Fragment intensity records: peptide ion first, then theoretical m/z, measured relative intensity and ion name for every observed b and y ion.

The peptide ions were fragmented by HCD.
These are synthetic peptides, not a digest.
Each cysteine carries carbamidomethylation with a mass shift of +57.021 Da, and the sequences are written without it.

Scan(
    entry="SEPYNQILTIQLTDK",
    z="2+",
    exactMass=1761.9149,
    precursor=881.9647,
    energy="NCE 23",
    mz=[147.1128,217.0819,262.1397,314.1347,363.1874,476.2715,477.1980,591.2409,604.3301,643.8694,717.4141,719.2995,725.4010,773.9274,818.4618,832.3835,838.4487,931.5459,945.4677,1044.6299,1159.5994,1172.6885,1286.7314,1400.7421,1449.7948,1501.7897,1546.8475],
    I=[1,4,2,2,5,4,2,2,9,1,4,4,1,100,10,5,1,13,2,8,1,3,4,1,1,1,2],
    assignment=["y1","b2","y2","b3","y3","y4","b4","b5","y5","y11(2+)","y6","b6","y12(2+)","y13(2+)","y7","b7","y14(2+)","y8","b8","y9","b10","y10","y11","b12","y12","b13","y13"]
)

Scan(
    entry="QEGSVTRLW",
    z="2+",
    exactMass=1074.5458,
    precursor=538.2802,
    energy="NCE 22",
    mz=[205.0972,258.1085,315.1299,318.1812,337.7029,379.6932,381.2189,402.1619,409.7296,436.2352,474.2823,501.2303,575.3300,602.2780,674.3984,758.3792,761.4304,818.4519,871.4632,947.4945],
    I=[29,24,2,14,3,1,2,4,9,7,20,2,100,1,38,2,9,59,5,6],
    assignment=["y1","b2","b3","y2","y5(2+)","b7(2+)","y6(2+)","b4","y7(2+)","b8(2+)","y3","b5","y4","b6","y5","b7","y6","y7","b8","y8"]
)

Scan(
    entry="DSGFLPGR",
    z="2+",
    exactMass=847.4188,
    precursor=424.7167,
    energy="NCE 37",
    mz=[175.1190,203.0663,221.6423,232.1404,260.0877,329.1932,407.1561,442.2773,589.3456,646.3671,733.3992],
    I=[29,10,1,5,6,100,2,47,15,35,1],
    assignment=["y1","b2","y4(2+)","y2","b3","y3","b4","y4","y5","y6","y7"]
)

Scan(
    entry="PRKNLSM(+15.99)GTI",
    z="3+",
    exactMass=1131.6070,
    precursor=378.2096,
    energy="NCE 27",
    mz=[132.1019,191.6317,233.1496,248.6532,254.1611,290.1711,305.1952,348.7112,382.2561,422.2289,450.7396,496.2990,501.2635,609.3831,696.4152,843.4506,900.4720],
    I=[100,5,8,14,25,3,20,17,10,25,48,14,55,16,12,5,5],
    assignment=["y1","b3(2+)","y2","b4(2+)","b2","y3","b5(2+)","b6(2+)","b3","b7(2+)","b8(2+)","b4","b9(2+)","b5","b6","b7","b8"]
)

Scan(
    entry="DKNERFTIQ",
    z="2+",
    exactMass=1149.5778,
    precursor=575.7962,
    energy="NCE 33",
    mz=[147.0764,244.1292,260.1605,322.1616,358.1721,361.2082,395.6957,502.7616,508.2766,518.2827,643.3158,664.3777,790.3842,793.4203,891.4319,907.4632,1004.5160],
    I=[100,18,17,1,3,1,1,7,1,9,3,5,3,8,11,25,9],
    assignment=["y1","b2","y2","b5(2+)","b3","y3","b6(2+)","b8(2+)","y4","y8(2+)","b5","y5","b6","y6","b7","y7","b8"]
)

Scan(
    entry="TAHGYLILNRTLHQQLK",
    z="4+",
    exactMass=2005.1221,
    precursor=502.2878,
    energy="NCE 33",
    mz=[147.1128,173.0921,260.1969,310.1510,327.1901,367.1725,388.2554,417.5825,455.2771,492.9718,516.3140,530.2358,540.2986,566.3334,569.3280,570.3196,582.9848,612.0197,620.8435,625.8701,643.3198,653.3729,677.3855,682.4120,738.9541,745.9150,756.4039,820.4858,848.9965,867.5047],
    I=[21,12,9,15,8,9,4,10,10,3,17,17,5,6,33,7,8,39,8,100,40,9,3,43,19,3,8,3,6,3],
    assignment=["y1","b2","y2","b3","y5(2+)","b4","y3","y10(3+)","y11(3+)","y12(3+)","y4","b5","b14(3+)","y14(3+)","y9(2+)","b10(2+)","b15(3+)","y15(3+)","b11(2+)","y10(2+)","b6","y5","b12(2+)","y11(2+)","y12(2+)","b13(2+)","b7","y13(2+)","y14(2+)","y7"]
)

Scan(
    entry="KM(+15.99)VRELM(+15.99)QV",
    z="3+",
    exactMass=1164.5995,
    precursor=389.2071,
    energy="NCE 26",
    mz=[118.0863,246.1448,266.1572,330.6785,387.2206,460.7383,524.7675,660.3497,773.4338,920.4692],
    I=[18,1,1,5,50,100,33,3,6,9],
    assignment=["y1","y2","b4(2+)","b5(2+)","b6(2+)","b7(2+)","b8(2+)","b5","b6","b7"]
)